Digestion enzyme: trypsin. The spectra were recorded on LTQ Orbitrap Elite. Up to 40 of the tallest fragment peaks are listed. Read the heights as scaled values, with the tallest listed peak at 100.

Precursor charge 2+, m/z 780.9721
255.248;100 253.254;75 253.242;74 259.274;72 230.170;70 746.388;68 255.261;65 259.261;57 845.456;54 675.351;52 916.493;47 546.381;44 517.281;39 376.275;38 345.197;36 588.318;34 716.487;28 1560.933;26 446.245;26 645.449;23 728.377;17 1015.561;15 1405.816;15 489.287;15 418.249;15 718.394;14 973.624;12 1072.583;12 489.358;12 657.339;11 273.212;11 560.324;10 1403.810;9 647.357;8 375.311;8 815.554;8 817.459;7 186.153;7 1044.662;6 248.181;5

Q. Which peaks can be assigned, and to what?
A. 376.275 y1; 489.358 y2; 546.381 y3; 645.449 y4; 716.487 y5; 815.554 y6; 973.624 y8; 1044.662 y9; 345.197 b1; 446.245 b2; 517.281 b3; 588.318 b4; 675.351 b5; 746.388 b6; 845.456 b7; 916.493 b8; 1015.561 b9; 1072.583 b10; 657.339 b5-H2O; 728.377 b6-H2O; 418.249 a2; 489.287 a3; 560.324 a4; 647.357 a5; 718.394 a6; 817.459 a7; 1560.933 precursor; 230.170 cleaved tag

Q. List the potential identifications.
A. [TMT6plex]-DTAASAVAVGLK[TMT6plex] [confident, 99%]

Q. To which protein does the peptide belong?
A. Trifunctional enzyme subunit alpha, mitochondrial (MGAL_10B033388, A0A8B6CMG1), residues 521 to 532.